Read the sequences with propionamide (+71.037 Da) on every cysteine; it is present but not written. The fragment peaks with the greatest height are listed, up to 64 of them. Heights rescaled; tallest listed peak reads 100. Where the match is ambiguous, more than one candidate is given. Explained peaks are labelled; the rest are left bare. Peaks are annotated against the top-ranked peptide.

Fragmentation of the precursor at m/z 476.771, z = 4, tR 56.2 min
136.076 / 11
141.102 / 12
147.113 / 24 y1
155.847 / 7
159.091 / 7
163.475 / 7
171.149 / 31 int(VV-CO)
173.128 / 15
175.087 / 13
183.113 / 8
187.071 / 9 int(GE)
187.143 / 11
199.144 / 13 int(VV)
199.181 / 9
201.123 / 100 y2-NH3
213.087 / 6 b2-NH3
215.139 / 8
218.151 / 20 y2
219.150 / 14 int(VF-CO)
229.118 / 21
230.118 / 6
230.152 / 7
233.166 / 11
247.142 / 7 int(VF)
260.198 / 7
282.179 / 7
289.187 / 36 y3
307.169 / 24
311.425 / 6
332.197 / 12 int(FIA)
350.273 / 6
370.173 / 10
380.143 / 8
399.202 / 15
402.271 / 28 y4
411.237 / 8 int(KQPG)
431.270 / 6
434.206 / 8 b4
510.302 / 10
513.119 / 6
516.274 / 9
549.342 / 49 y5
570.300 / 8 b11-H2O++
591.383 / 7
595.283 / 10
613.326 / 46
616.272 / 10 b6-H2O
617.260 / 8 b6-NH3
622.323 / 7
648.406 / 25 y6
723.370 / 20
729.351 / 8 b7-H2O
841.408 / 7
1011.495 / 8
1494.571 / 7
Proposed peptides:
1) QTFGEAIKQPGVVFIAAK - 90%
Calculated mass: 1903.0567 Da | Bonds covered: 7 of 17 | Measured neutral mass: 1903.055 Da | Order not shown by the fragments: Q1-G4, E5-V12

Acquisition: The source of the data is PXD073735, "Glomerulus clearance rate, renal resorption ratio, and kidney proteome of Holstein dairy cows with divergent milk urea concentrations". Derived from Bos taurus. Recorded for this sample: strain: German Holstein; material: kidney cortex and medulla; medium: total mixed ration, 15% crude protein. Enzymatic digestion was performed using trypsin. Acquisition instrument: Q Exactive HF.